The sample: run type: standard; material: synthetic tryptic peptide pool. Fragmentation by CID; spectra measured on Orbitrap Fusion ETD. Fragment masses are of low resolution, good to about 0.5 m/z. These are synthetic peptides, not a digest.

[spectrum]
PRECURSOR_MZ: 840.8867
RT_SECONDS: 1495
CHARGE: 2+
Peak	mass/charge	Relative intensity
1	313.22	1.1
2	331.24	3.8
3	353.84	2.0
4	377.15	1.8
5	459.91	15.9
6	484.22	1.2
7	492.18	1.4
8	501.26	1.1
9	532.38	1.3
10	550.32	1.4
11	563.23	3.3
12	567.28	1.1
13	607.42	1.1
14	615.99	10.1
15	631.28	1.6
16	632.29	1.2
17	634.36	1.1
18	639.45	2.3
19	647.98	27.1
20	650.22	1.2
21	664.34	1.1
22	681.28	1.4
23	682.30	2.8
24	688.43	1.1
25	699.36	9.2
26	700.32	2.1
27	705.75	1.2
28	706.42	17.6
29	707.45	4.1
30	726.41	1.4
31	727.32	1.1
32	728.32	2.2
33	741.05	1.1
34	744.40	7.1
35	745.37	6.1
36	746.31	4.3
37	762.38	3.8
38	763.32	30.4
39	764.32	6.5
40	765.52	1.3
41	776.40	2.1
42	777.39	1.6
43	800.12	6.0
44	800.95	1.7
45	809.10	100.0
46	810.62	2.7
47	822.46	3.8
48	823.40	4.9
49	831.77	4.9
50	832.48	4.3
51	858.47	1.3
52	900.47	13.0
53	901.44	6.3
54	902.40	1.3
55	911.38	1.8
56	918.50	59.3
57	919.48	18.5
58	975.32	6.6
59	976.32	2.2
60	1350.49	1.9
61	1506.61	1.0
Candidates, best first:
- LSADNM(+15.99)DPDFVERR, 99%
PTMs: oxidation on M6 | Theoretical neutral mass: 1679.7573 Da | Precursor mass error: +0.9 ppm | Explained intensity: 48% | Bonds covered: 4 of 13 | Precursor neutral mass: 1679.759 Da | Order not fixed by the main ion series: L1-D4, N5-D7, P8-D9, F10-E12
Fragment assignments: 331.24 = y2 | 459.91 = y7++ | 484.22 = b5-NH3 | 631.28 = b6-NH3 | 647.98 = y10++ | 706.42 = y5 | 707.45 = y5 isotope | 763.32 = b7 | 764.32 = b7 isotope | 900.47 = y7-H2O | 918.50 = y7 | 919.48 = y7 isotope | 975.32 = b9 | 976.32 = b9 isotope